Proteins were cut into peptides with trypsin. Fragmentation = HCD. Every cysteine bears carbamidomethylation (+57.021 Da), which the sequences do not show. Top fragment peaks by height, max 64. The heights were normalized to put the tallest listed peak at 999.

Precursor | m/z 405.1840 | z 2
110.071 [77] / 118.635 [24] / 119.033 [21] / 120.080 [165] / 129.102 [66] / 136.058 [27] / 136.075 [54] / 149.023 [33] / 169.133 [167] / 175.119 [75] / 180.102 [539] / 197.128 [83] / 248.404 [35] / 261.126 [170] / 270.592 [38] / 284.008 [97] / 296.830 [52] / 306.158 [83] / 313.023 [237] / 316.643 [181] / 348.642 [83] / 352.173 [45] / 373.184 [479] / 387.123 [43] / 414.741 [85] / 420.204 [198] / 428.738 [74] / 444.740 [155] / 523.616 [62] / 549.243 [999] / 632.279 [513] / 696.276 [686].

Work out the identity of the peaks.
175.119 -> y1, 306.158 -> y2, 420.204 -> y3, 549.243 -> y4, 696.276 -> y5, 348.642 -> y5^2, 261.126 -> b2, 632.279 -> y5-CH4SO, 316.643 -> y5-CH4SO^2, 197.128 -> b2-CH4SO, 373.184 -> parent-CH4SO^2

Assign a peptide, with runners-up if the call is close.
LM(+15.99)ENMR, 0.99

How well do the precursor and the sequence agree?
With a calculated m/z of 405.1858, the error comes to -4.6 ppm.

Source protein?
Staphylococcal nuclease domain-containing protein 1 (SND1, Q7KZF4), residues 710 to 715.

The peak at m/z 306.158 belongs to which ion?
Ion: y2. m/z: 306.158. Corresponds to the last 2 residues (MR), charge 1+.